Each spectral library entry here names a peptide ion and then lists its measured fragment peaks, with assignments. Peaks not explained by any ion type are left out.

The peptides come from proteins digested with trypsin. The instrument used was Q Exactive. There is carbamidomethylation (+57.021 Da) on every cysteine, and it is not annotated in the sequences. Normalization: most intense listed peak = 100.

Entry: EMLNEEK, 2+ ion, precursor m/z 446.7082
<peaks>
[86.097, 100] <imm. L/I>,
[519.241, 28] <y4>,
[632.326, 27] <y5>,
[129.102, 18] <y1-18>,
[147.113, 17] <y1>,
[258.145, 17] <y2-18>,
[276.155, 16] <y2>,
[387.188, 14] <y3-18>,
[502.214, 14] <y4-17>,
[130.086, 14] <y1-17>,
[84.081, 14] <imm. K-17>,
[102.055, 8] <a1>,
[233.096, 7] <a2>,
[84.045, 7] <imm. E-18>,
[243.081, 4] <b2-18>,
[104.053, 4] <imm. M>,
[373.137, 4] <internal-NEE>,
[405.198, 4] <y3>,
[615.302, 3] <y5-17>,
[357.178, 3] <internal-LNE>
</peaks>
Confidence in the match: 0.99

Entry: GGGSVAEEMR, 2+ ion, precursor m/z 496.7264
<peaks>
[635.280, 100] <y5>,
[306.159, 25] <y2>,
[734.346, 23] <y6>,
[564.243, 20] <y4>,
[175.118, 19] <y1>,
[241.092, 18] <b4-18>,
[115.050, 16] <b2>,
[435.199, 12] <y3>,
[158.092, 9] <y1-17>,
[226.117, 9] <internal-GSV-18>,
[289.131, 9] <y2-17>,
[172.071, 9] <b3>,
[330.130, 7] <internal-AEE>,
[201.086, 7] <internal-AE>,
[127.050, 6] <internal-GS-18>,
[145.060, 4] <internal-GS>,
[259.103, 4] <b4>,
[878.402, 3] <y8>,
[244.129, 3] <internal-GSV>,
[340.161, 3] <b5-18>,
[173.091, 2] <internal-AE-28>,
[102.055, 2] <imm. E>,
[258.144, 2] <internal-SVA>
</peaks>
Confidence in the match: 0.99